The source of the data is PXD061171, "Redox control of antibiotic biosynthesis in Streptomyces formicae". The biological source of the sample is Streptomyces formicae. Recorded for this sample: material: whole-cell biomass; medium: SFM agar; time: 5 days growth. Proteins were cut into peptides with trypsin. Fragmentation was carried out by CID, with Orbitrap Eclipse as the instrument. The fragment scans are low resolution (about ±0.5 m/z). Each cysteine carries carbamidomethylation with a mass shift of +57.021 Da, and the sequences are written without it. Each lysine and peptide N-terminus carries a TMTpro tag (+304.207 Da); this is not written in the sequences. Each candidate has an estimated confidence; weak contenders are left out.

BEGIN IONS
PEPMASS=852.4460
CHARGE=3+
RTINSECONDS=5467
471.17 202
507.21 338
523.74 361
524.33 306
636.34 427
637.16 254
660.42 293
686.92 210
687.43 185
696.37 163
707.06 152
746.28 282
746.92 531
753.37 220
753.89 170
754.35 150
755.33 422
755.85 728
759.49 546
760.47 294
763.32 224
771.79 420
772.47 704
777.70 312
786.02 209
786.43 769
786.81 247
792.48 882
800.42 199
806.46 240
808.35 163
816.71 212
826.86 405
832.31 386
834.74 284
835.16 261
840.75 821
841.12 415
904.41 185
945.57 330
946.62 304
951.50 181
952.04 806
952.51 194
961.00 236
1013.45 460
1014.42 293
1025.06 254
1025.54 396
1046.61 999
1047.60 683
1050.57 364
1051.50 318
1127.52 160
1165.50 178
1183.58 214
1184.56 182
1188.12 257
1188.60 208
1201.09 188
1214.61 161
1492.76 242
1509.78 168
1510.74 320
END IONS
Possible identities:
* LELVGETPAGTGIYTIESTHY (0.99)
Mods: only the fixed ones
Monoisotopic mass: 2554.3127 Da
Error: +1.3 ppm
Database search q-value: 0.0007
Protein: Uncharacterized protein (KY5_5610, A0A291QGE9)
Location: 42-62
Organism: Streptomyces formicae
Measured neutral mass: 2554.316 Da
Peptide ends: one end was not made by the enzyme
Identified fragments: 507.21: y4+; 636.34: y5+ or b10++; 660.42: b3+; 686.92: b11++; 707.06: y13++; 755.85: y14++; 759.49: b4+; 760.47: b4+ isotope; 771.79: b13++; 904.41: b15++; 945.57: b6+; 951.50: b16-H2O++; 961.00: b16++; 1013.45: y8+; 1014.42: y8+ isotope; 1025.54: b17++; 1046.61: b7+; 1047.60: b7+ isotope; 1183.58: y10+; 1184.56: y10+ isotope; 1188.12: b20++; 1214.61: b9+; 1509.78: y14+